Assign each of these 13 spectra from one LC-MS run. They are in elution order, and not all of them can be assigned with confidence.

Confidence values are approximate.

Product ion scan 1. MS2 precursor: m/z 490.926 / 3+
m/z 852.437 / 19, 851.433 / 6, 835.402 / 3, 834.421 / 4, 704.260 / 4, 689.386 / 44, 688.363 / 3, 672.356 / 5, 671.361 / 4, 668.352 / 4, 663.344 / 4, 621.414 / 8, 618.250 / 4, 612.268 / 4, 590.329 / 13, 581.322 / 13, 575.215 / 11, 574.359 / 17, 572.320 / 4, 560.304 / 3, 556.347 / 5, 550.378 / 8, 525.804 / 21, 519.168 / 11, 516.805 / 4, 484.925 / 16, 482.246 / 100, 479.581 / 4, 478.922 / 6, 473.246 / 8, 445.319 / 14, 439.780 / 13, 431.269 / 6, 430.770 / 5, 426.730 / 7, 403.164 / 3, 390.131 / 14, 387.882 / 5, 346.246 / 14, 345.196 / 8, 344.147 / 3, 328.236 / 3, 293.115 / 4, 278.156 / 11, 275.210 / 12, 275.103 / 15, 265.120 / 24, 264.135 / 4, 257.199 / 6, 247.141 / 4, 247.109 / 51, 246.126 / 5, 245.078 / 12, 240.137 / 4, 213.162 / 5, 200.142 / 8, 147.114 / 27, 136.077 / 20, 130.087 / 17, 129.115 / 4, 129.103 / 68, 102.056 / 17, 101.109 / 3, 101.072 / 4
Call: QYEGDEKAFKKK
Estimated probability: 99%
Fragment assignments:
ion	m/z
a1	101.072
Imm-K	101.109
Imm-E	102.056
y1-H2O	129.103
y1-NH3	130.087
Imm-Y	136.077
y1	147.114
y2-H2O	257.199
a2	264.135
b2-NH3	275.103
y2	275.210
b3-H2O	403.164
y7-H2O^2+	430.770
y7-NH3^2+	431.269
y7^2+	439.780
precursor-H2O^3+	484.925
y9-H2O^2+	516.805
y9^2+	525.804
y4	550.378
b5-H2O	575.215
y10-H2O^2+	581.322
y10^2+	590.329
y5	621.414
y11-NH3^2+	663.344
b6-H2O	704.260

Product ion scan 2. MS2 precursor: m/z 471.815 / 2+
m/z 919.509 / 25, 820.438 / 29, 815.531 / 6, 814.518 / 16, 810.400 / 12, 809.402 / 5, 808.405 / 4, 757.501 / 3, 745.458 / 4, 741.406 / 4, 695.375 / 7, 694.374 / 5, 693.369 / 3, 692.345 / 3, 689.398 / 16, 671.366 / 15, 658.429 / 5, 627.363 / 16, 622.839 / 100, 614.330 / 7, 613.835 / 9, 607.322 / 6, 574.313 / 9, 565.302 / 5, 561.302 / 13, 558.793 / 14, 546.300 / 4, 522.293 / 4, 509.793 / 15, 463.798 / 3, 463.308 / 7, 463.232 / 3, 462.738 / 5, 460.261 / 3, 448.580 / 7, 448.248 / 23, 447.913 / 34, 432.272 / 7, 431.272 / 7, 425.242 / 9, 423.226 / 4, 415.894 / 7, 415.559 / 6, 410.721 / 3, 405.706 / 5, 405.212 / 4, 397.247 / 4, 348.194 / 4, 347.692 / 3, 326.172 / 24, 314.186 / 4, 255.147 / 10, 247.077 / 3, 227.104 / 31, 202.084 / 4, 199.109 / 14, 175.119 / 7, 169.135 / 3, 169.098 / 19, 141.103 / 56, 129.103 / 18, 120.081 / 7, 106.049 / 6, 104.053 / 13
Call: KGVELLKR
Estimated probability: 90%
Fragment assignments:
ion	m/z
b2-NH3	169.098
y1	175.119
b4-NH3^2+	199.109
y5	658.429
y6	757.501
y7	814.518
Probably mixed in: APPEVVMKEREK/3 at m/z 471.59, with y4 561.302, y5 689.398, y6 820.438, y7 919.509

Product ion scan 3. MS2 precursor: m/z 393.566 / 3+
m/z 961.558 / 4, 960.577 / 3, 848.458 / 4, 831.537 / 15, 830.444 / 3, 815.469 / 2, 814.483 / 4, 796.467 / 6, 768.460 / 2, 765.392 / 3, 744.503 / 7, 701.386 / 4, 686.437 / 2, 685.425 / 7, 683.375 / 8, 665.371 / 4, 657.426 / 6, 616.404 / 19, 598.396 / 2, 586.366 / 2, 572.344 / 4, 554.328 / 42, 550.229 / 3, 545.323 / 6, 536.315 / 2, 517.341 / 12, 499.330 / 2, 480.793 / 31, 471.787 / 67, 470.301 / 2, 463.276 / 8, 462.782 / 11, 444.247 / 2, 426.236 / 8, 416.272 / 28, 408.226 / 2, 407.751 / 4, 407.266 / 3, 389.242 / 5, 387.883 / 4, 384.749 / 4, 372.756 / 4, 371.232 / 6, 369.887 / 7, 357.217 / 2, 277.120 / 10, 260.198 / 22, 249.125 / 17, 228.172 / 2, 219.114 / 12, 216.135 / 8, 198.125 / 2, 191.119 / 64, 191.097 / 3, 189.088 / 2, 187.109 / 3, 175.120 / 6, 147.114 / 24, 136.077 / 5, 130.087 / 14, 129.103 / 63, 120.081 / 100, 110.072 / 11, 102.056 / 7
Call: AFESKVKELK
Estimated probability: 99%
Fragment assignments:
ion	m/z
Imm-E	102.056
Imm-F	120.081
y1-H2O	129.103
y1-NH3	130.087
y1	147.114
a2	191.119
int. SK-H2O	198.125
int. SK	216.135
b2	219.114
int. KV	228.172
int. FE-CO	249.125
y2	260.198
int. FE	277.120
int. VKE	357.217
y9^3+	369.887
y3-H2O	371.232
y6^2+	372.756
y3	389.242
y7-H2O^2+	407.266
y7^2+	416.272
int. ESKV	444.247
int. VKEL	470.301
y8-H2O^2+	471.787
y8^2+	480.793
y4-H2O	499.330
y4	517.341
y9-H2O^2+	545.323
y9^2+	554.328
y5-H2O	598.396
y5	616.404
y6	744.503
y7	831.537
y8	960.577

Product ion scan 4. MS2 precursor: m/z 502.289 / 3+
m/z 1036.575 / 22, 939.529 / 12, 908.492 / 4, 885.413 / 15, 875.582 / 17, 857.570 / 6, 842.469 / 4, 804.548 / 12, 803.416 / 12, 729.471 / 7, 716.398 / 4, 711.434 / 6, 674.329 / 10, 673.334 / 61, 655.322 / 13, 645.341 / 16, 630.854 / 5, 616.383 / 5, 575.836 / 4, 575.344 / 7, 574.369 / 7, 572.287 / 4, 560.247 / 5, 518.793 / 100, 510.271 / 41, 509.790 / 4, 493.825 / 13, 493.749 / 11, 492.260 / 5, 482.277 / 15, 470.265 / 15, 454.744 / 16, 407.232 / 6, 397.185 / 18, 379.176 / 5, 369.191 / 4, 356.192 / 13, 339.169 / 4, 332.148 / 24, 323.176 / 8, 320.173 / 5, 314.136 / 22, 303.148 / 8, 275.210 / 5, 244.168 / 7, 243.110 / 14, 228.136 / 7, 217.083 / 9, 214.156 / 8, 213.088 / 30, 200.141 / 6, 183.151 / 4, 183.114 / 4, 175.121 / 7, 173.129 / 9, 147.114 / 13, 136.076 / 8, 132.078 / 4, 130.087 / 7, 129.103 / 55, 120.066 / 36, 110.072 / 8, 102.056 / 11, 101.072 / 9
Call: INQIPPMHSALRK
Estimated probability: 99%
Fragment assignments:
ion	m/z
Imm-Q	101.072
Imm-H	110.072
y1-H2O	129.103
y1-NH3	130.087
y1	147.114
a2	200.141
b2	228.136
b3-NH3	339.169
b3	356.192
y8^2+	470.265
y9-H2O^2+	509.790
y9^2+	518.793
y5	574.369
y11-NH3^2+	630.854
y6	711.434
y7	842.469
y8	939.529
y9	1036.575

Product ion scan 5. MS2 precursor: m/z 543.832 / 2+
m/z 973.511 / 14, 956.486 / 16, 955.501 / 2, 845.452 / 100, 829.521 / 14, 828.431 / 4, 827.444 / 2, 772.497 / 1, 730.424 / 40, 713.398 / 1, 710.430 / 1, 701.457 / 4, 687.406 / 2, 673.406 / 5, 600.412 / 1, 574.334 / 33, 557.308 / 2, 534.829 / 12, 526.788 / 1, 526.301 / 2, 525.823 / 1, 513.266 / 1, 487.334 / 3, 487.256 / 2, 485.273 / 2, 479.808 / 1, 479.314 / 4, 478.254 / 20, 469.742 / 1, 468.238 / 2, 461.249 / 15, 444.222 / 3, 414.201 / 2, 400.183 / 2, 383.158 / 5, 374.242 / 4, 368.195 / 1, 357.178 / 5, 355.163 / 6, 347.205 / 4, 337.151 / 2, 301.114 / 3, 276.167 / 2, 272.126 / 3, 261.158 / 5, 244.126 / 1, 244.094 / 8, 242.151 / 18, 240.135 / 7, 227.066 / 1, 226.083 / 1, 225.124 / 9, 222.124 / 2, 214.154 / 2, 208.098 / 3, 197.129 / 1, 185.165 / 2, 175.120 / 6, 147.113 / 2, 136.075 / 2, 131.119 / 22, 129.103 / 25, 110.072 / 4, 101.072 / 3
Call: EKGATILLGGK
Estimated probability: 90%
Fragment assignments:
ion	m/z
y1-H2O	129.103
y1	147.113
b2-H2O	240.135
b5^2+	244.126
y3	261.158
b4-H2O	368.195
y4	374.242
y10^2+	479.314
b5	487.256
y5	487.334
precursor-H2O^2+	534.829
y6	600.412
y7	701.457
y8	772.497
y9	829.521
Probably mixed in: IQDGVLNATR/2 at m/z 543.80, with y1 175.120, b2 242.151, y2 276.167, y3 347.205, b3 357.178, b4 414.201, y4 461.249, b5 513.266, y5 574.334, y6 673.406, y7 730.424, y8 845.452, y9 973.511

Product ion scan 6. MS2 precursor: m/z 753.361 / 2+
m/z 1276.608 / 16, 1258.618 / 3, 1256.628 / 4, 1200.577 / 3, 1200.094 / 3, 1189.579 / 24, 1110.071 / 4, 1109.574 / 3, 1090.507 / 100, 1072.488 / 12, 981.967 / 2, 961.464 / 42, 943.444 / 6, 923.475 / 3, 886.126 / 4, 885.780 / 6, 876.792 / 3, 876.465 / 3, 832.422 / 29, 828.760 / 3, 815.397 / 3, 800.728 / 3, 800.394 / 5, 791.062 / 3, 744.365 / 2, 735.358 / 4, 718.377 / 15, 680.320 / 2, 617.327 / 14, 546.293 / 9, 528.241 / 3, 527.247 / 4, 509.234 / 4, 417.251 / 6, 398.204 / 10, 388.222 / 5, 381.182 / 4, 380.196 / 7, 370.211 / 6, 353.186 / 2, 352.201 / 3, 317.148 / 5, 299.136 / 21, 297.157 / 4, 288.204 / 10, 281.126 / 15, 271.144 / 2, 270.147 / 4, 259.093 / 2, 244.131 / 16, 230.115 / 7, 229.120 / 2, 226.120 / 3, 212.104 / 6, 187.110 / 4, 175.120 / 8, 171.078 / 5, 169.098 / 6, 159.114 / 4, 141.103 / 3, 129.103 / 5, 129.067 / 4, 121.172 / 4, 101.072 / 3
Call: GATSVEENTAEEIR
Estimated probability: 99%
Fragment assignments:
ion	m/z
a2	101.072
b2	129.067
int. SV-CO	159.114
int. SV-H2O	169.098
y1	175.120
int. SV	187.110
b3-H2O	212.104
int. VE	229.120
b3	230.115
int. EE	259.093
y2	288.204
b4-H2O	299.136
b4	317.148
b5-H2O	398.204
y3	417.251
b6-H2O	527.247
y4	546.293
y5	617.327
y12-H2O^2+	680.320
y6	718.377
precursor-H2O^2+	744.365
y7-NH3	815.397
y7	832.422
y8-H2O	943.444
y8	961.464
y9-H2O	1072.488
y9	1090.507
y10	1189.579
y11	1276.608

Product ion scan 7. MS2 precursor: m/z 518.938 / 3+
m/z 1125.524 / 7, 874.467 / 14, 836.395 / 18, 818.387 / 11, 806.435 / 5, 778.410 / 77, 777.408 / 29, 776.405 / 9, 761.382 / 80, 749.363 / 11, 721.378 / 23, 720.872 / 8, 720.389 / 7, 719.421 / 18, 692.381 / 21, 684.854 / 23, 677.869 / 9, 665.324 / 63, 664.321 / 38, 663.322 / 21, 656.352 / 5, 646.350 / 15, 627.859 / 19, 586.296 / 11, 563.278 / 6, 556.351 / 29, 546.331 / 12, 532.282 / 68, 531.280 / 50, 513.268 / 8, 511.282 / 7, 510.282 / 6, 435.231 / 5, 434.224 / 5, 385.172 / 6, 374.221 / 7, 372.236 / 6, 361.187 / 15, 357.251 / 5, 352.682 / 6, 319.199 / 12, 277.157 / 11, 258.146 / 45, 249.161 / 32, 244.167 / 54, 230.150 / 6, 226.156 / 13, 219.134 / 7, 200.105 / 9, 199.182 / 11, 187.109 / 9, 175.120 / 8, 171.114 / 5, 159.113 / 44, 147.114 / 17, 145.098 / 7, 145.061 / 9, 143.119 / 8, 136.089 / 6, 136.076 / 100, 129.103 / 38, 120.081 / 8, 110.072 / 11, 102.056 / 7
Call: SVDRQYSYGAALPK
Estimated probability: 99%
Fragment assignments:
ion	m/z
y1-H2O	129.103
Imm-Y	136.076
y1	147.114
a2	159.113
b2	187.109
int. GAA	200.105
y2-H2O	226.156
y2	244.167
y3	357.251
precursor-NH3^3+	513.268
y6	556.351
b5	586.296
y12^2+	684.854
y7	719.421
b6	749.363
b7-H2O	818.387
b7	836.395

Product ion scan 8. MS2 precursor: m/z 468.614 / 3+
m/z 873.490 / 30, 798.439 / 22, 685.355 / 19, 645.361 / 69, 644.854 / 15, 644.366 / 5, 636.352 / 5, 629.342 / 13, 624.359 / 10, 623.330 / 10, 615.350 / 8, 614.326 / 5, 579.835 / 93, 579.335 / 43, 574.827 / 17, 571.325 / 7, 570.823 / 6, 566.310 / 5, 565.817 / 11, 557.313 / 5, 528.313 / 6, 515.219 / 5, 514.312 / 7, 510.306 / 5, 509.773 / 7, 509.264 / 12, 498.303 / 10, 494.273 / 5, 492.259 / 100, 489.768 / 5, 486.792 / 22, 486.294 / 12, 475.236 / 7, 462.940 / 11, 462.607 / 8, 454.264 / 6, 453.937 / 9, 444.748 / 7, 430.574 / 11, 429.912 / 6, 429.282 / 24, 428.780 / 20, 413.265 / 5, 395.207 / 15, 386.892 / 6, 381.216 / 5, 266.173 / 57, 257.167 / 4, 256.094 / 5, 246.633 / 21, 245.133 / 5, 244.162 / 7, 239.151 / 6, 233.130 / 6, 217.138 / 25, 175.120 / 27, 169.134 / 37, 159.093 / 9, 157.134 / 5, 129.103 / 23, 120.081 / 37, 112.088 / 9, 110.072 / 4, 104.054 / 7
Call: VRELFLDTVRR
Estimated probability: 99%
Fragment assignments:
ion	m/z
Imm-R-NH3	112.088
Imm-F	120.081
y1	175.120
b2-NH3	239.151
y4-H2O^2+	257.167
y4^2+	266.173
y3-NH3	413.265
precursor-H2O^3+	462.607
precursor-NH3^3+	462.940
b4	498.303
y8^2+	510.306
y4-NH3	514.312
y9-H2O^2+	565.817
y9-NH3^2+	566.310
y9^2+	574.827
b10^2+	615.350
y5-NH3	629.342
y10-NH3^2+	644.366
b7	873.490

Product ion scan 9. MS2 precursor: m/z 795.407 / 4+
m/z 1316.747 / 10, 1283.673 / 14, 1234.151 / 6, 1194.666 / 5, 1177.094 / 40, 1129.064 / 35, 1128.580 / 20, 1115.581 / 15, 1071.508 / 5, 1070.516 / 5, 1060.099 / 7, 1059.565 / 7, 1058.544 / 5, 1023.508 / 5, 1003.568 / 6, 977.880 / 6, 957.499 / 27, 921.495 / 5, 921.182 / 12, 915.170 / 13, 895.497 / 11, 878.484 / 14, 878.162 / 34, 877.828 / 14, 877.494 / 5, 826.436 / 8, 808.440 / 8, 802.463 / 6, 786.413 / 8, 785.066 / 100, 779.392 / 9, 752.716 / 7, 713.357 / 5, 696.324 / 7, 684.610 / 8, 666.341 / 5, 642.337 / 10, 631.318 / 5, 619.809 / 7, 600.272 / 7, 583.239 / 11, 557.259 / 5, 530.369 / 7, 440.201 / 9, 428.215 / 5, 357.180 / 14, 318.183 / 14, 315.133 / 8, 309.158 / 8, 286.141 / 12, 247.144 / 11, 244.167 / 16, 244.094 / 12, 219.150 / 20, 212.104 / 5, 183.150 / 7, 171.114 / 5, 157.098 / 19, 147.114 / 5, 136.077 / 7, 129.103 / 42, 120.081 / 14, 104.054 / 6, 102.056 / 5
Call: GVEANEILPPNMPGYKANPAGYSYDLAKAK
Estimated probability: 99%
Fragment assignments:
ion	m/z
Imm-E	102.056
Imm-M	104.054
a2	129.103
Imm-Y	136.077
y1	147.114
b2	157.098
int. PN	212.104
int. NE	244.094
b3	286.141
int. PPN	309.158
int. EAN	315.133
b4	357.180
int. ANEI	428.215
int. PPNM	440.201
y5	530.369
b6-NH3	583.239
b6	600.272
y12^2+	642.337
b7-NH3	696.324
b7	713.357
y21^3+	752.716
y22^3+	785.066
b8	826.436
y8-H2O	877.494
y8	895.497
y18^2+	957.499
b20-H2O^2+	1023.508
y9	1058.544
y10	1115.581
y21^2+	1128.580
y22^2+	1177.094
y12	1283.673

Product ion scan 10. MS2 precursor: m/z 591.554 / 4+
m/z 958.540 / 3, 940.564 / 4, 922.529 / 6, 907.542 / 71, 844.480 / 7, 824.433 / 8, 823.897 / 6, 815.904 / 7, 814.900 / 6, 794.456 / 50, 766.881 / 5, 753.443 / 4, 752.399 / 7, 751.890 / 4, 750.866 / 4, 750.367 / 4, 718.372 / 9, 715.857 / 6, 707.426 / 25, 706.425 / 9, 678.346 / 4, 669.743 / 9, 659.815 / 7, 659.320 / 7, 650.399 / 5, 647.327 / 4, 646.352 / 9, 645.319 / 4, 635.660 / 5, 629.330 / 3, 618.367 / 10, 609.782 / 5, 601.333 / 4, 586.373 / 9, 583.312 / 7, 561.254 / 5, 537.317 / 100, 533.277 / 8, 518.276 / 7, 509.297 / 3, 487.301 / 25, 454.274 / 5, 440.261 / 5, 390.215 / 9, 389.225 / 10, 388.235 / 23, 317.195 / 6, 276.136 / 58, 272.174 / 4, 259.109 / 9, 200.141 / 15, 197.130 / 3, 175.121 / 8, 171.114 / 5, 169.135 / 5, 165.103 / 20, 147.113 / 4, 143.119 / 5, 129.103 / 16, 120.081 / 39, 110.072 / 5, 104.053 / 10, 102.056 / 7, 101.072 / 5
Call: MVNIAM(+15.99)HGHNPVLSEMVVAAAR
Estimated probability: 60%
Competing matches: M(+15.99)VNIAMHGHNPVLSEMVVAAAR (confidence 30%)
The site of the modification is ambiguous.
Fragment assignments for the first candidate:
ion	m/z
Imm-E	102.056
Imm-M	104.053
Imm-H	110.072
y1	175.121
y3	317.195
y4	388.235
y5	487.301
b10^2+	561.254
y6	586.373
b11^2+	609.782
b12^2+	659.320
b13^2+	715.857
b14-H2O^2+	750.367
b14-NH3^2+	750.866
b15-H2O^2+	814.900
b15^2+	823.897
Probably mixed in: FQLSGIPPAPR/2 at m/z 591.84, with y2 272.174, b2 276.136, y4 440.261, b5 533.277, y5 537.317, y6 650.399, y7 707.426, y8 794.456, y9 907.542

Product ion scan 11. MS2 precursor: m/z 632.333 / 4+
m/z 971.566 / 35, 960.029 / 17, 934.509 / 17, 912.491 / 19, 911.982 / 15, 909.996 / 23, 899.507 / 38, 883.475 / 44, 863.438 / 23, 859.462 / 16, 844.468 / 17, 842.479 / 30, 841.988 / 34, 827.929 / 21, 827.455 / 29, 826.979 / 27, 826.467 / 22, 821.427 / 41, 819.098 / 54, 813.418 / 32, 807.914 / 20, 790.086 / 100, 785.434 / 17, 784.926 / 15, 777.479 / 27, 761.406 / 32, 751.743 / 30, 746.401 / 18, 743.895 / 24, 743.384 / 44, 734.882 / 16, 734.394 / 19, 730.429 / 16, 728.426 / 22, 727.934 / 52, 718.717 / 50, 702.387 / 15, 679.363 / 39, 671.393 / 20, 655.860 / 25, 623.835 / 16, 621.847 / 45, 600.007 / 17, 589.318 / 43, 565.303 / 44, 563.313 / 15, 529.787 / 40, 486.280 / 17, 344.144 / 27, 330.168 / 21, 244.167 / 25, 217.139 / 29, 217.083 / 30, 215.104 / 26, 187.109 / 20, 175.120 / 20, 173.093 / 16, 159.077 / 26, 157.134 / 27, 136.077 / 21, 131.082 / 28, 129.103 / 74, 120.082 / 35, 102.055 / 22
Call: ASDVVRGQVEQDLAGLGEEELRR
Estimated probability: 99%
Fragment assignments:
ion	m/z
Imm-E	102.055
a2	131.082
b2	159.077
y1	175.120
y9^2+	529.787
y10^2+	565.303
y11^2+	621.847
y12^2+	679.363
y5	702.387
y19^3+	718.717
y13-H2O^2+	734.394
b14^2+	734.882
y13^2+	743.384
y20^3+	751.743
a8	785.434
y21^3+	790.086
y14^2+	807.914
b8	813.418
y22^3+	819.098
b9	912.491

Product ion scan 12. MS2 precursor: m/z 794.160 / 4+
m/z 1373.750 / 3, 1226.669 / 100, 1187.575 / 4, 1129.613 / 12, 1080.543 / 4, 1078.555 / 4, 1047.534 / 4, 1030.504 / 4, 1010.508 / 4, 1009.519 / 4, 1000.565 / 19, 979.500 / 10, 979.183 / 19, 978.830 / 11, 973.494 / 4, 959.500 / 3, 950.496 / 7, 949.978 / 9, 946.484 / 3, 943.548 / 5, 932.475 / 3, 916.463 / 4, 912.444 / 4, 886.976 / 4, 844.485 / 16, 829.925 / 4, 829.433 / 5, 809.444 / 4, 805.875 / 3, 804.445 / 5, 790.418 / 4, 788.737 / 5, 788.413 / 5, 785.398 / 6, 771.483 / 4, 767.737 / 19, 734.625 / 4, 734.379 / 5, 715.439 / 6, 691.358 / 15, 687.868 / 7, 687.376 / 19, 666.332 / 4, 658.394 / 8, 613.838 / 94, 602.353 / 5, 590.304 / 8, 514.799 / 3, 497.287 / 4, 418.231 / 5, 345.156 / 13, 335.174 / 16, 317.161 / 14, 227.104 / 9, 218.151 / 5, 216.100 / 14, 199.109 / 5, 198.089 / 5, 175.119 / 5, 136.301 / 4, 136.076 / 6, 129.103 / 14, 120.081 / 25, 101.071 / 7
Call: GKVGEISEDPSTKDLTLQVEDQLTGNIMR
Estimated probability: 90%
Fragment assignments:
ion	m/z
Imm-Q	101.071
y1	175.119
y5	590.304
y6	691.358
y7	804.445
b16^2+	829.433
b18^2+	949.978
y9-NH3	1030.504
y9	1047.534
Probably mixed in: AGSFPEGVELAIAEAK/2 at m/z 794.92, with b3 216.100, y2 218.151, y4 418.231, y6 602.353, y7 715.439, y8 844.485, y9 943.548, y10 1000.565, y11 1129.613, y12 1226.669

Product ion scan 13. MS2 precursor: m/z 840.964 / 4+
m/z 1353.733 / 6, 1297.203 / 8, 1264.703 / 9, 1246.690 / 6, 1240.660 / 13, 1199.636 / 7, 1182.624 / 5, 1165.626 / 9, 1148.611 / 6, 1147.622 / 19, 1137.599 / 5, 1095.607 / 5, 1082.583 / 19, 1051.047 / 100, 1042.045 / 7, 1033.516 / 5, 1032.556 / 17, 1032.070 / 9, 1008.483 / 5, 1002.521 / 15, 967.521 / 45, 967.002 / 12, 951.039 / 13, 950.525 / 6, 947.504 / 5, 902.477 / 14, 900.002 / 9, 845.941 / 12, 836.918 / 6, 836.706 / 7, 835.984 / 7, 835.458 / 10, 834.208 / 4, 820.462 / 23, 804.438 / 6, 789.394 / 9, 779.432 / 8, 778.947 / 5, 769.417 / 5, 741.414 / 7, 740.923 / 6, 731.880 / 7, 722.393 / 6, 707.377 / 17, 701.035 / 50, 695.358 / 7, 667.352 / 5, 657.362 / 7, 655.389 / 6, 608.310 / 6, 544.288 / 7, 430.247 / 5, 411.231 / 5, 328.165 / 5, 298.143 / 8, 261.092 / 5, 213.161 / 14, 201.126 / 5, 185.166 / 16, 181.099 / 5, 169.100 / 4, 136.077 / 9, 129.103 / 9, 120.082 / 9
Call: IVEDAQILDTVTYTEITQLAHEGAKVIHPR
Estimated probability: 90%
Fragment assignments:
ion	m/z
Imm-Y	136.077
a2	185.166
b2	213.161
y12-H2O^2+	655.389
a7	741.414
b7	769.417
y14^2+	778.947
precursor-NH3^4+	836.706
y16^2+	900.002
y24^3+	902.477
y17^2+	950.525
y18^2+	1032.070
y19^2+	1082.583
y21^2+	1182.624
Probably mixed in: DLLEHVIFPTVPAELLDEHTKYFINPTGR/4 at m/z 841.95, with y5 544.288, b5 608.310, b6 707.377, y7 804.438, b7 820.462, b10 1165.626, b11 1264.703

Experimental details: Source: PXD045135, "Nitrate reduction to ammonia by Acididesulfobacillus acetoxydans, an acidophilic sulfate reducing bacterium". Origin (species): Acididesulfobacillus acetoxydans. The sample: strain: DSM 29876; material: cells; medium: anoxic basal medium with glycerol and yeast extract; time: mid-exponential phase; treatment: sulfate as electron acceptor (20 mM sulfate). Proteins were cut into peptides with trypsin. The peptide ions were fragmented by HCD; the mass spectrometer was Orbitrap Exploris 480.